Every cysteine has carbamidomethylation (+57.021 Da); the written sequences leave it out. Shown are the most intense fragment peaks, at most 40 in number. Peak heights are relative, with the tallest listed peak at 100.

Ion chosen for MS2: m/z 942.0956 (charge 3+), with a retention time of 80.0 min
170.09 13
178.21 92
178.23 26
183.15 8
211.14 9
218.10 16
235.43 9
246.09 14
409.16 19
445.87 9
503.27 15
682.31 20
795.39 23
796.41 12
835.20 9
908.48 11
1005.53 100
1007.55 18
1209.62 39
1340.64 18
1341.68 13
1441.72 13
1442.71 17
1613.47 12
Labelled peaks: y5 at 682.31, y6 +L at 795.39, y7 +L at 908.48, y8 +P at 1005.53, y8++ at 503.27, y10 +GF at 1209.62, y12 +TM at 1441.72, b2 +NM at 246.09, b3 +Y at 409.16, a2 at 218.10, int. PL-CO at 183.15, int. PL at 211.14, y12 isotope at 1442.71
Ranking:
- NMYQCQMGK(+114.04)QTMGFPLLTYQDR (confidence 0.90)
PTMs: a diglycine remnant of ubiquitin on K9
Calculated mass: 2823.2601 Da
Mass error: +1.7 ppm
Matched intensity: 57%
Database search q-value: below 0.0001
Protein's organism: Homo sapiens

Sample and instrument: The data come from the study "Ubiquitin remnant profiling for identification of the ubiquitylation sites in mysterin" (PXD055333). Sample origin: Homo sapiens. Sample conditions: strain: HEK293T; material: cells; genotype: mysterin RING finger mutant (H4014N) overexpression; extract: K-ε-GG ubiquitin remnant peptide enrichment. Proteolysis: trypsin. Fragmentation: HCD; instrument: Orbitrap Fusion Lumos.